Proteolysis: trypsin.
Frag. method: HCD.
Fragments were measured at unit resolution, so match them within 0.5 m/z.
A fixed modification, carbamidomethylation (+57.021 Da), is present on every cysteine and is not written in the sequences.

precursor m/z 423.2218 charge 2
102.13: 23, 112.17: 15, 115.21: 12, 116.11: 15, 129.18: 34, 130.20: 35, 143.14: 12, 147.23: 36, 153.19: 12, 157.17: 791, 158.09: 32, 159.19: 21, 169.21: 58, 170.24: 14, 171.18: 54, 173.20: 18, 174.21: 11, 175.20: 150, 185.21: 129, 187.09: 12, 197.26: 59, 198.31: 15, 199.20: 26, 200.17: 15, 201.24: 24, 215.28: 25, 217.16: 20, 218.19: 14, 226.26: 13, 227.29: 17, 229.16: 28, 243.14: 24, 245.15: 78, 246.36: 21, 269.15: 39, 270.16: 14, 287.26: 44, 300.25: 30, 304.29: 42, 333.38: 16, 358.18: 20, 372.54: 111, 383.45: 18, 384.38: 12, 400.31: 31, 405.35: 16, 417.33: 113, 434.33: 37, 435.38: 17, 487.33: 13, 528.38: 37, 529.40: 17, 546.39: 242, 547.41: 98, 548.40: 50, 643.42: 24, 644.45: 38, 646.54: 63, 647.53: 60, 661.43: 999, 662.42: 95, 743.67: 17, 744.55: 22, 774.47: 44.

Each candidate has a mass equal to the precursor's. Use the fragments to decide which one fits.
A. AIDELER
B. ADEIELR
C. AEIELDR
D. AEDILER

A (AIDELER). For the b and y ions, the match counts are 8 for A, 4 for B, 3 for C and 5 for D.

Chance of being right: 98%
Marked peaks: y(1) at 175.20, y(2) at 304.29, y(3) at 417.33, y(4) at 546.39, y(5) at 661.43, y(6) at 774.47, b(2) at 185.21, b(3) at 300.25, y(2)-NH3 at 287.26, y(3)-NH3 at 400.31, y(4)-H2O at 528.38, y(5)-NH3 at 644.45, a(2) at 157.17, y(4)+i at 547.41, y(5)+i at 662.42